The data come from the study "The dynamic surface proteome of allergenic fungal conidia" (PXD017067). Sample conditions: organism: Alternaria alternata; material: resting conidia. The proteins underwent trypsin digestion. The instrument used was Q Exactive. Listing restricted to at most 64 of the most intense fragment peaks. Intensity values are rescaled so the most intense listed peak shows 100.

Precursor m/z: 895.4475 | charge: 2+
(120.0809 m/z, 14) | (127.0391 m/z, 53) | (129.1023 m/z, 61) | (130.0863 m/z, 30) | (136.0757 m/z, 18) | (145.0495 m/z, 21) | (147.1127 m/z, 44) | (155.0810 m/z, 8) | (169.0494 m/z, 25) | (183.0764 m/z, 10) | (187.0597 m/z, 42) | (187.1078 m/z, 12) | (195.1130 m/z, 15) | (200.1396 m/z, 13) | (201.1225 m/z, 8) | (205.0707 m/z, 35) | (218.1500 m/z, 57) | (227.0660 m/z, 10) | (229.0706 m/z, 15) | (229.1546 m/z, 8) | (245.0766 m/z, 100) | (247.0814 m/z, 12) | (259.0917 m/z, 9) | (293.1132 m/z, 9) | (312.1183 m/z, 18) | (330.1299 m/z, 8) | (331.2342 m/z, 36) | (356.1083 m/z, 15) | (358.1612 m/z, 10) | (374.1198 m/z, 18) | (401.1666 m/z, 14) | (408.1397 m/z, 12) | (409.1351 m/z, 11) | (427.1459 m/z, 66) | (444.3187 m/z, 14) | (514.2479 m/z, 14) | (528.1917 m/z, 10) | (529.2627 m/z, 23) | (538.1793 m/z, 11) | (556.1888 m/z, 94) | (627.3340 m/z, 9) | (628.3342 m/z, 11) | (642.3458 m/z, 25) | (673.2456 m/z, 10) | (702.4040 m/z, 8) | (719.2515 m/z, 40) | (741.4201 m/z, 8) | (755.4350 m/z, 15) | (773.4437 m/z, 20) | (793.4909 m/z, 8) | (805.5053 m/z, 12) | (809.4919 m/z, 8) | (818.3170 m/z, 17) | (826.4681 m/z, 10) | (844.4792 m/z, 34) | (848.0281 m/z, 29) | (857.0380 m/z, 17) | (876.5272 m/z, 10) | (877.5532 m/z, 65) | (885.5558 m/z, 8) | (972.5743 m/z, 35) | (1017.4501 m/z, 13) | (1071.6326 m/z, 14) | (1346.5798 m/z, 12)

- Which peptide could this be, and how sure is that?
  [Gln->pyro-Glu]-QAEDEYVKAAEEILAK (99%)

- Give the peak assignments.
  [(147.1127, "y(1) +K"), (218.1500, "y(2) +A"), (331.2342, "y(3) +L"), (444.3187, "y(4) +I"), (702.4040, "y(6) +EE"), (773.4437, "y(7) +A"), (844.4792, "y(8) +A"), (972.5743, "y(9) +K"), (1071.6326, "y(10) +V"), (183.0764, "b(2) +[Gln->pyro-Glu]-QA"), (312.1183, "b(3) +E"), (427.1459, "b(4) +D"), (556.1888, "b(5) +E"), (719.2515, "b(6) +Y"), (818.3170, "b(7) +V"), (1017.4501, "b(9) +KA"), (1346.5798, "b(12) +AEE"), (129.1023, "y(1)-H2O"), (130.0863, "y(1)-NH3"), (200.1396, "y(2)-H2O"), (201.1225, "y(2)-NH3"), (755.4350, "y(7)-H2O"), (826.4681, "y(8)-H2O"), (409.1351, "b(4)-H2O"), (538.1793, "b(5)-H2O"), (155.0810, "a(2)"), (528.1917, "a(5)"), (227.0660, "int ED-H2O"), (245.0766, "int ED"), (259.0917, "int EE"), (293.1132, "int EY"), (330.1299, "int AEE"), (356.1083, "int EDE-H2O"), (374.1198, "int EDE"), (401.1666, "int AAEE"), (408.1397, "int DEY"), (136.0757, "immonium Y")]